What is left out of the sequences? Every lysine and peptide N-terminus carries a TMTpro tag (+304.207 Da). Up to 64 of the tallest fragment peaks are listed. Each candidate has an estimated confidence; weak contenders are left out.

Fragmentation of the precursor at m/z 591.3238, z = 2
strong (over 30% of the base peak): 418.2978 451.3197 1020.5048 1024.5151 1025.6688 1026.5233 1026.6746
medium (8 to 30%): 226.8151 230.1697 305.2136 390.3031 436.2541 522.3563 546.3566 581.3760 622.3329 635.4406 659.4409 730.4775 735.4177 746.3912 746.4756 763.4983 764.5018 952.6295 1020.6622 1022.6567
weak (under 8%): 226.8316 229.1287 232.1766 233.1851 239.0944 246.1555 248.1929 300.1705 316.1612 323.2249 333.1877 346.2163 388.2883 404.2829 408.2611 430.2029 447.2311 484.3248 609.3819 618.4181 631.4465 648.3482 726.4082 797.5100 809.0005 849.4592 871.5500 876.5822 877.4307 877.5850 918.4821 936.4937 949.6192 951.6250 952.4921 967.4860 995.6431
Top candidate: MWINSAR
Posterior probability: 90%
Close rivals: nothing close
Modifications: only the fixed ones | Precursor mass error: -1.4 ppm | Intensity explained: 12% | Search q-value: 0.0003 | Precursor neutral mass: 1180.633 Da
Peak assignments: 305.2136 (whole tag), 622.3329 (b2), 735.4177 (b3), 436.2541 (b1), 746.3912 (y6), 430.2029 (y4-NH3), 849.4592 (b4), 333.1877 (y3), 936.4937 (b5), 447.2311 (y4), 408.2611 (a1), 246.1555 (y2), 229.1287 (y2-NH3), 316.1612 (y3-NH3), 918.4821 (b5-H2O)

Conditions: Proteolysis was carried out with trypsin. Acquired on Orbitrap Fusion Lumos.